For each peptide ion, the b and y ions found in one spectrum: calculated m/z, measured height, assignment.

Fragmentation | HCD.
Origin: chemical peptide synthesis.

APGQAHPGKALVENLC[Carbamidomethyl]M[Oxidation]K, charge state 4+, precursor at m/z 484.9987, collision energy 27
1022.5009 : 0.028 y8 | 909.4169 : 0.086 y7 | 810.3484 : 0.178 y6 | 792.4053 : 0.033 y14²⁺ | 688.3572 : 0.264 y12²⁺ | 685.8624 : 0.040 b14²⁺ | 681.3058 : 0.241 y5 | 628.8409 : 0.040 b13²⁺ | 622.6502 : 1.000 y17³⁺ | 611.3201 : 0.032 y10²⁺ |
590.2993 : 0.978 y16³⁺ | 571.2921 : 0.051 y15³⁺ | 567.2629 : 0.141 y4 | 564.3196 : 0.041 b12²⁺ | 562.2732 : 0.106 b6 | 504.9269 : 0.032 y13³⁺ | 459.2406 : 0.203 y12³⁺ | 457.5774 : 0.087 b14³⁺ | 454.1789 : 0.243 y3 | 422.7249 : 0.039 b9²⁺ |
419.5630 : 0.041 b13³⁺ | 376.5489 : 0.031 b12³⁺ | 354.1772 : 0.035 b4 | 341.1566 : 0.028 y5²⁺ | 294.1482 : 0.057 y2 | 284.1351 : 0.022 y4²⁺ | 281.6403 : 0.041 b6²⁺ | 226.1186 : 0.088 b3 | 169.0972 : 0.158 b2 | 147.1128 : 0.183 y1

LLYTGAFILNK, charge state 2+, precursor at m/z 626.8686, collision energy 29
1139.6459 : 0.101 y10 | 1026.5619 : 1.000 y9 | 863.4985 : 0.600 y8 | 766.4134 : 0.065 b7 | 762.4509 : 0.589 y7 | 705.4294 : 0.059 y6 | 634.3923 : 0.100 y5 | 548.3079 : 0.025 b5 | 513.7845 : 0.152 y9²⁺ | 491.2864 : 0.072 b4 |
487.3239 : 0.113 y4 | 390.2387 : 0.098 b3 | 374.2398 : 0.192 y3 | 261.1557 : 0.319 y2 | 227.1754 : 0.991 b2 | 147.1128 : 0.209 y1

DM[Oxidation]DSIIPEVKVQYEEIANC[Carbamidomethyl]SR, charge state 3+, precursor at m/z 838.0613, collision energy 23
1496.7162 : 0.009 y12 | 1371.6825 : 0.005 b12 | 1368.6212 : 0.036 y11 | 1269.5529 : 0.042 y10 | 1141.4943 : 0.042 y9 | 1125.5571 : 0.112 y19²⁺ | 1068.0437 : 0.059 y18²⁺ | 1024.5277 : 0.082 y17²⁺ | 1016.4605 : 0.013 b9 | 978.4309 : 0.039 y8 |
967.9857 : 0.311 y16²⁺ | 953.4611 : 0.007 b16²⁺ | 911.4436 : 1.000 y15²⁺ | 896.9191 : 0.017 b15²⁺ | 862.9172 : 0.012 y14²⁺ | 849.3883 : 0.042 y7 | 832.3978 : 0.045 b14²⁺ | 798.3959 : 0.046 y13²⁺ | 767.8765 : 0.006 b13²⁺ | 748.8618 : 0.042 y12²⁺ |
720.3458 : 0.046 y6 | 691.2967 : 0.127 b6 | 686.3448 : 0.010 b12²⁺ | 607.2617 : 0.083 y5 | 578.2126 : 0.118 b5 | 536.2245 : 0.045 y4 | 465.1286 : 0.096 b4 | 422.1816 : 0.016 y3 | 378.0966 : 0.087 b3 | 263.0696 : 0.094 b2 |
262.1510 : 0.010 y2 | 175.1190 : 0.009 y1

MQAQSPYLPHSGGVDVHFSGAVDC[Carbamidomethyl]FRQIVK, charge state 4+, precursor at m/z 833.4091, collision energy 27
1379.7100 : 0.101 y12 | 1206.5975 : 0.616 y22²⁺ | 1158.0712 : 0.113 y21²⁺ | 1133.5391 : 0.050 b22²⁺ | 1089.5416 : 0.198 y20²⁺ | 1067.1963 : 0.070 y29³⁺ | 1065.5510 : 0.085 y8 | 1062.1746 : 0.120 b29³⁺ | 1046.0256 : 0.172 y19²⁺ | 1024.5100 : 0.646 y28³⁺ |
1017.5149 : 0.060 y18²⁺ | 1016.4870 : 0.050 b9 | 1000.8310 : 0.157 y27³⁺ | 989.0042 : 0.047 y17²⁺ | 976.4596 : 0.078 b18²⁺ | 958.1448 : 0.446 y26³⁺ | 950.5240 : 0.061 y7 | 939.4700 : 0.165 y16²⁺ | 929.1342 : 0.474 y25³⁺ | 919.4342 : 0.054 b8 |
896.7832 : 0.067 y24³⁺ | 881.9565 : 0.130 y15²⁺ | 842.4288 : 0.174 y23³⁺ | 832.4223 : 0.113 y14²⁺ | 804.7341 : 0.349 y22³⁺ | 794.3708 : 0.053 b23³⁺ | 772.3832 : 0.197 y21³⁺ | 763.8928 : 0.070 y13²⁺ | 690.3586 : 0.073 y12²⁺ | 618.3319 : 0.042 y10²⁺ |
602.2860 : 0.050 b17³⁺ | 546.2341 : 0.115 b5 | 459.2020 : 0.090 b4 | 331.1435 : 0.389 b3 | 260.1064 : 1.000 b2 | 246.1812 : 0.053 y2 | 244.1656 : 0.056 y4²⁺ | 147.1128 : 0.059 y1

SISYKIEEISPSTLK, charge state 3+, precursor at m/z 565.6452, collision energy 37
1244.7096 : 0.071 y11 | 1116.6146 : 0.462 y10 | 1003.5306 : 0.589 y9 | 950.4829 : 0.139 b8 | 874.4880 : 0.251 y8 | 821.4404 : 0.067 b7 | 747.9061 : 0.080 y13²⁺ | 745.4454 : 0.279 y7 | 704.3901 : 0.106 y12²⁺ | 692.3978 : 0.048 b6 |
632.3614 : 0.772 y6 | 622.8585 : 0.239 y11²⁺ | 579.3137 : 0.029 b5 | 545.3293 : 1.000 y5 | 448.2766 : 0.146 y4 | 361.2445 : 0.195 y3 | 316.6843 : 0.034 y6²⁺ | 288.1554 : 0.039 b3 | 273.1683 : 0.139 y5²⁺ | 260.1969 : 0.177 y2 |
201.1234 : 0.506 b2 | 147.1128 : 0.328 y1